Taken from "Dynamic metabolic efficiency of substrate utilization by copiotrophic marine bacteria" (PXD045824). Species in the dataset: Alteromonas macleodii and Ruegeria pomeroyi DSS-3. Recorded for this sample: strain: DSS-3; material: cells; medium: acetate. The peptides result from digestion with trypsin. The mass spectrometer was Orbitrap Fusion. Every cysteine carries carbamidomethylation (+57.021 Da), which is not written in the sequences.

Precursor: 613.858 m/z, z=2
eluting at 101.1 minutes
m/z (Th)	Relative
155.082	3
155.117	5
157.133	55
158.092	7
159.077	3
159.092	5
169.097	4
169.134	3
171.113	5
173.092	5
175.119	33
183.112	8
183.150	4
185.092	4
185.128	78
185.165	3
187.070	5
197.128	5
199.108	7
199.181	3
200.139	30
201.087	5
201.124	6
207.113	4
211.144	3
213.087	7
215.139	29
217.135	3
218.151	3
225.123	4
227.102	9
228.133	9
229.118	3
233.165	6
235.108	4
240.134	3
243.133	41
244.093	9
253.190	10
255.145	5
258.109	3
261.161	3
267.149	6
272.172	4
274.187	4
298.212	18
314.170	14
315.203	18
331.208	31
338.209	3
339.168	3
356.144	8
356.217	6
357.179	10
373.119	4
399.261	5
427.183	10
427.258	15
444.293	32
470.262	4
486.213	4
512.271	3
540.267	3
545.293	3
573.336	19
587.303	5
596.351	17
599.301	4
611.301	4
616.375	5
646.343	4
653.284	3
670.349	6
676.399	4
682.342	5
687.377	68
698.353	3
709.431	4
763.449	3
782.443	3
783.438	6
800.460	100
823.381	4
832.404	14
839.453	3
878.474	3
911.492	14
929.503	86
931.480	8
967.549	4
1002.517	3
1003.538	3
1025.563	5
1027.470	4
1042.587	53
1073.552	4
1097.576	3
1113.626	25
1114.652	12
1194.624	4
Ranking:
1) LALELNEIGVR (prob. 0.99)
Formula: C54H95N15O17; Cleavages seen: 10 of 10; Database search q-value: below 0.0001; Taxon: Ruegeria pomeroyi; Precursor neutral mass: 1225.701 Da; Order not shown by the fragments: none
Interpreted peaks:
ion	m/z
y7	800.460
y8	929.503
b2	185.128
y6	687.377
a2	157.133
y9	1042.587
internal LE	243.133
y1	175.119
y4	444.293
y3	331.208
internal LE-28	215.139
y10	1113.626
y5	573.336
b3	298.212
b4	427.258
internal ALE	314.170
y8-18	911.492
internal ELN	357.179
internal NE	244.093
y1-17	158.092
y6-17	670.349
internal LEL	356.217
a4	399.261
y9-17	1025.563
internal IG	171.113
y2	274.187
internal LE-18	225.123
internal LELN	470.262
internal ELN-18	339.168
internal LEL-18	338.209
Likely also present: NIPEEALAAVGETTEPAK, charge 3, m/z 613.98; its peaks: y2 218.151, b2 228.133, y3 315.203, y5 545.293, y6 646.343, y8 832.404, y11 1073.552